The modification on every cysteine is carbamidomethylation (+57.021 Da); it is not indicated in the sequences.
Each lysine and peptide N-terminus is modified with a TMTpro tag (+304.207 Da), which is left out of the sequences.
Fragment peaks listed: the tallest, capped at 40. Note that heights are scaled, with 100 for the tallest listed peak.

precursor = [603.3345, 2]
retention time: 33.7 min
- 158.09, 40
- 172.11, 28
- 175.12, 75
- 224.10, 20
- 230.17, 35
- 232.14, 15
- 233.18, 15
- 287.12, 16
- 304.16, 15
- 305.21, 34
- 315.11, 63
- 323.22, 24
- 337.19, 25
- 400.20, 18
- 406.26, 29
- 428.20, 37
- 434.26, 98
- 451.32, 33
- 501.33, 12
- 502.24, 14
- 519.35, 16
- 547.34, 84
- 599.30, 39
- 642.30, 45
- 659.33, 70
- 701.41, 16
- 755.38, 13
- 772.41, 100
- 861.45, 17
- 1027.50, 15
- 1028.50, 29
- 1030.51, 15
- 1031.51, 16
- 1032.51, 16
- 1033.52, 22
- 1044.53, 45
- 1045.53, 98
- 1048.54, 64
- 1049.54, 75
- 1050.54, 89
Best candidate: ELPGCLGR 99%
Elemental formula: C45[13C]7H89N13[15N]2O15S
Theoretical neutral mass: 1204.6559 Da
Mass error: -1.2 ppm
Backbone bonds with an ion: 6 of 7
Protein match: N-acylglucosamine 2-epimerase (Renbp, P51607)
Position in protein: 235-242
Protein's organism: Rattus norvegicus
Neutral mass: 1204.654 Da
Explained peaks:
- 158.09, 40 y1-NH3
- 172.11, 28 unassigned
- 175.12, 75 y1
- 224.10, 20 unassigned
- 230.17, 35 unassigned
- 232.14, 15 y2
- 233.18, 15 unassigned
- 287.12, 16 unassigned
- 304.16, 15 unassigned
- 305.21, 34 tag ion
- 315.11, 63 internal-PGC
- 323.22, 24 unassigned
- 337.19, 25 unassigned
- 400.20, 18 unassigned
- 406.26, 29 a1
- 428.20, 37 internal-LPGC
- 434.26, 98 b1
- 451.32, 33 unassigned
- 501.33, 12 unassigned
- 502.24, 14 unassigned
- 519.35, 16 a2
- 547.34, 84 b2
- 599.30, 39 unassigned
- 642.30, 45 y6-NH3
- 659.33, 70 y6
- 701.41, 16 b4
- 755.38, 13 y7-NH3
- 772.41, 100 y7
- 861.45, 17 b5
- 1027.50, 15 unassigned
- 1028.50, 29 unassigned
- 1030.51, 15 unassigned
- 1031.51, 16 unassigned
- 1032.51, 16 unassigned
- 1033.52, 22 unassigned
- 1044.53, 45 unassigned
- 1045.53, 98 unassigned
- 1048.54, 64 unassigned
- 1049.54, 75 unassigned
- 1050.54, 89 unassigned

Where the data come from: The sample was obtained from Rattus norvegicus. Recorded for this sample: material: whole brain. For digestion, trypsin was used. Instrument: Orbitrap Fusion (fragmentation by HCD).